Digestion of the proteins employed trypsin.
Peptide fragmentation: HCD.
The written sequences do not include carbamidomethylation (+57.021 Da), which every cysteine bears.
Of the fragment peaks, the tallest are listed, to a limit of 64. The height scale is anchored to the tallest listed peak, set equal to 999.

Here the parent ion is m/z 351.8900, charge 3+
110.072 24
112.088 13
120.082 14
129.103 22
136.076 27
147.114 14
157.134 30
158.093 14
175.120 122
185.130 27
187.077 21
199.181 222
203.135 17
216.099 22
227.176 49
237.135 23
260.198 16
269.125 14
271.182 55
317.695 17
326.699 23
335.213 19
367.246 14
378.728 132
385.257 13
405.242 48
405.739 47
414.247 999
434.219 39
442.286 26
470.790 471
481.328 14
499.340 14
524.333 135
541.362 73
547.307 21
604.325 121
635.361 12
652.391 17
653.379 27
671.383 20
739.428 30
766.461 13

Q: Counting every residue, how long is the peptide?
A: Residues: 9.

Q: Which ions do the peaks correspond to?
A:
  175.120 y_1
  541.362 y_4
  271.182 y_4++
  335.213 y_5++
  378.728 y_6++
  414.247 y_7++
  470.790 y_8++
  227.176 b_2
  158.093 y_1-NH3
  524.333 y_4-NH3
  652.391 y_5-NH3
  326.699 y_5-NH3++
  739.428 y_6-NH3
  405.242 y_7-H2O++
  405.739 y_7-NH3++
  199.181 a_2
  157.134 int. LA-CO
  185.130 int. LA
  216.099 int. SQ
  367.246 int. PLR
  112.088 imm. R-NH3

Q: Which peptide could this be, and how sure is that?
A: LLASQPLRR (0.99)

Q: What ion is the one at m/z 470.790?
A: Peak m/z 470.790 -> y_8++: the last 8 residues (LASQPLRR), charge 2+.

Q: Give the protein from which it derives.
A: Inactive glycosyltransferase 25 family member 3 (CERCAM, Q5T4B2), residues 487 to 495.

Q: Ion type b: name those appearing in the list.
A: b2.

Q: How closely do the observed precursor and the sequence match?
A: The calculated m/z is 351.8891, so the error is +2.6 ppm.